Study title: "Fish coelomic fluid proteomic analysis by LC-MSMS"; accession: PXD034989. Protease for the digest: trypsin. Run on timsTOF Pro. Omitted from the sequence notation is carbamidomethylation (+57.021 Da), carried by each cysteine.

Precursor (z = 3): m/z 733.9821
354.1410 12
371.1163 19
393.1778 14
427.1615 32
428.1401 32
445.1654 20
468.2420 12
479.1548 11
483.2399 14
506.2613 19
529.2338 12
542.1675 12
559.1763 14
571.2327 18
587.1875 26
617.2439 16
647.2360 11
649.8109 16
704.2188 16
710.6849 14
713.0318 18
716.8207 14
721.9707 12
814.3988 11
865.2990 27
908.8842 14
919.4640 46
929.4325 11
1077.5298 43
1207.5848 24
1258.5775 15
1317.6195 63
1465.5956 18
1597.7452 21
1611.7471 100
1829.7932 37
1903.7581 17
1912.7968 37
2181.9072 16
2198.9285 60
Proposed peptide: (-17.03)-QGSDGCFMQEGTLYHIDMK
Posterior probability: 90%
PTMs: cyclisation to pyroglutamate on the N-terminus
Monoisotopic mass: 2198.9071 Da
Matched intensity: 30%
Backbone bonds with an ion: 6 of 18
Residues whose order the peaks leave open: Q1-D4, C6-E10, G11-T12, L13-H15, D17-K19
Marked peaks:
393.18 y3
506.26 y4
919.46 y7
1077.53 y9
1829.79 y15
371.12 b4
428.14 b5
1317.62 y11-NH3
529.23 YHID internal